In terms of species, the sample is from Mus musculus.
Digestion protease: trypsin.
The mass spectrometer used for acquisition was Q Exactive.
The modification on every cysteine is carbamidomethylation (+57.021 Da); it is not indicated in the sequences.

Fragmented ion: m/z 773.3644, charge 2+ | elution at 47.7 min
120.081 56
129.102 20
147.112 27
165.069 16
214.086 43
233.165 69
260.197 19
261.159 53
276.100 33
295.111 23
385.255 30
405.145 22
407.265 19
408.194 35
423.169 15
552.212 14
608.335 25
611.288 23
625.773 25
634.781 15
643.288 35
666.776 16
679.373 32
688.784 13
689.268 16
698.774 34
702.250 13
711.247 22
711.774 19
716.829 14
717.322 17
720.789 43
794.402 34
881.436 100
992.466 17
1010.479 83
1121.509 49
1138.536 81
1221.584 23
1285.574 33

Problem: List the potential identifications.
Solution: IFM(ox)QESDASNFLK (prob. 99%)

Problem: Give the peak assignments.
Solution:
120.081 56 Imm-F
129.102 20 y1-H2O
147.112 27 y1
165.069 16 n/a
214.086 43 n/a
233.165 69 a2
260.197 19 y2
261.159 53 b2
276.100 33 internal-M(ox)Q
295.111 23 internal-FM(ox)
385.255 30 n/a
405.145 22 internal-M(ox)QE
407.265 19 y3
408.194 35 b3
423.169 15 internal-FM(ox)Q
552.212 14 internal-FM(ox)QE
608.335 25 y5
611.288 23 y11-CH4SO++
625.773 25 n/a
634.781 15 y11-NH3++
643.288 35 y11++
666.776 16 n/a
679.373 32 y6
688.784 13 n/a
689.268 16 n/a
698.774 34 n/a
702.250 13 n/a
711.247 22 n/a
711.774 19 n/a
716.829 14 y12++
717.322 17 n/a
720.789 43 n/a
794.402 34 y7
881.436 100 y8
992.466 17 y9-H2O
1010.479 83 y9
1121.509 49 y10-NH3
1138.536 81 y10
1221.584 23 n/a
1285.574 33 y11

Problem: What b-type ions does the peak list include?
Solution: b2 and b3.

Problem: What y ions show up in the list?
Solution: y1, y2, y3, y5, y6, y7, y8, y9, y10, y11 and y12.

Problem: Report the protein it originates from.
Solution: Unique cartilage matrix-associated protein (Ucma, Q14BU0), residues 47 to 59.